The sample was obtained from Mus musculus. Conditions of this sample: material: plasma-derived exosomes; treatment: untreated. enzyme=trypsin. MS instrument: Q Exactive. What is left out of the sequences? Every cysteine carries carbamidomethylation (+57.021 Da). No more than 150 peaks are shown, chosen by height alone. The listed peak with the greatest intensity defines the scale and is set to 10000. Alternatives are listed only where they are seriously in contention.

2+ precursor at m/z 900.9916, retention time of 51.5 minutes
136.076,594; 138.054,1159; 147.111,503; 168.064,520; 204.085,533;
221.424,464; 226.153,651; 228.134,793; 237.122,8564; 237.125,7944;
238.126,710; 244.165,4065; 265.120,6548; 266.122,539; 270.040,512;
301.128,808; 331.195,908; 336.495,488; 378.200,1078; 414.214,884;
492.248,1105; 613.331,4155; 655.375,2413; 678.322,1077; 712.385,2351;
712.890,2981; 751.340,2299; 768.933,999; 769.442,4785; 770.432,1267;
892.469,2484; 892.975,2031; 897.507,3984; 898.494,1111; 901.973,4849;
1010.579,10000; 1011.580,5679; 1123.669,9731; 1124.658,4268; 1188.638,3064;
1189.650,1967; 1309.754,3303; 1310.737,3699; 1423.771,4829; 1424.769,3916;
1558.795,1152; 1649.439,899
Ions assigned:
147.11  y1 +K
244.17  y2 +P
331.20  y3 +S
613.33  y6 +PGQ
769.44  y7 +R
897.51  y8 +Q
1010.58  y9 +L
1123.67  y10 +L
1309.75  y11 +W
655.38  y11^2
1423.77  y12 +N
712.39  y12^2
768.93  y13^2 +L
265.12  b2 +TY
378.20  b3 +L
492.25  b4 +N
678.32  b5 +W
1188.64  b9
226.15  y2-H2O
237.12  a2
892.47  parent-NH3^2
228.13  internal-LN
301.13  internal-NW
414.21  internal-LNW
136.08  immonium Y
238.13  a2 M+1
266.12  b2 M+1
712.89  y12^2 M+1
892.98  parent-NH3^2 M+1
1011.58  y9 M+1
1189.65  b9 M+1
1424.77  y12 M+1
Ranked matches:
1. TYLNWLLQRPGQSPK, 0.99
Modifications: none | Calculated monoisotopic mass: 1799.9683 Da | Share of listed intensity explained: 76% | Cleavages seen: 11 of 14 | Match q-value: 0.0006